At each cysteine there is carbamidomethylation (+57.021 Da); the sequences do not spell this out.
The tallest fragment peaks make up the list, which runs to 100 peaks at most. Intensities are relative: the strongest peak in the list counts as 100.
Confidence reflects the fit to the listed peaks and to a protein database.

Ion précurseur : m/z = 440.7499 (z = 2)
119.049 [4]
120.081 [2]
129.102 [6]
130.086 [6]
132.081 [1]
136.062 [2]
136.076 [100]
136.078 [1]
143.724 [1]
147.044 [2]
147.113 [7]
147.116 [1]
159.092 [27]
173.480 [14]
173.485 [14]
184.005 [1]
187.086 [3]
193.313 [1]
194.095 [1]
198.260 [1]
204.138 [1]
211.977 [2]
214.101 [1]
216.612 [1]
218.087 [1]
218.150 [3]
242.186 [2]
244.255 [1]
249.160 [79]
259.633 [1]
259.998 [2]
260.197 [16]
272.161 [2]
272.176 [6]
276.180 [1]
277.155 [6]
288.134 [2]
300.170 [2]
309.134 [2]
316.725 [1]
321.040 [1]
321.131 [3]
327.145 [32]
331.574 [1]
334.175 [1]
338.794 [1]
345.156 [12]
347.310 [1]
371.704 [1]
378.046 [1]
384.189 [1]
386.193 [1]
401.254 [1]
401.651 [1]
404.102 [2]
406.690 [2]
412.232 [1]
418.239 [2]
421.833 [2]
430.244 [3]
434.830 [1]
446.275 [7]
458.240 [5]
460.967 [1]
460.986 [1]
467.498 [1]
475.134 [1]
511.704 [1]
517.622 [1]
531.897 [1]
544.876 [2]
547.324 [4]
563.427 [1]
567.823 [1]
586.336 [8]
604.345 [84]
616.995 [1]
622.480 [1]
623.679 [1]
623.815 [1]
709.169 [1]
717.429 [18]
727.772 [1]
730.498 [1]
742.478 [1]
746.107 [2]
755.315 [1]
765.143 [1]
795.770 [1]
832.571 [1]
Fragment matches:
mz,ion
147.113,y1
260.197,y2
446.275,y3
547.324,y4
604.345,y5
717.429,y6
277.155,b2
334.175,b3
129.102,y1-H2O
130.086,y1-NH3
242.186,y2-H2O
586.336,y5-H2O
249.160,a2
272.161,int IGT
272.176,int WL-CO
288.134,int TW
300.170,int WL
327.145,int GTW-H2O
345.156,int GTW
458.240,int IGTW
136.076,immonium Y
159.092,immonium W
Putative IDs:
  YIGTWLK 99%
Modifications: none
Monoisotopic mass: 879.4854 Da
Precursor mass error: -0.2 ppm
Species: Chlamydomonas reinhardtii
Observed mass: 879.485 Da
Order not fixed by the main ion series: none

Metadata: Species sampled: Chlamydomonas reinhardtii. Sample conditions: material: soluble secretome of mating gametes; extract: SDS-PAGE gel slice, tryptic digest. Proteins were subjected to digestion with trypsin. Instrument: Orbitrap Fusion (fragmentation by HCD).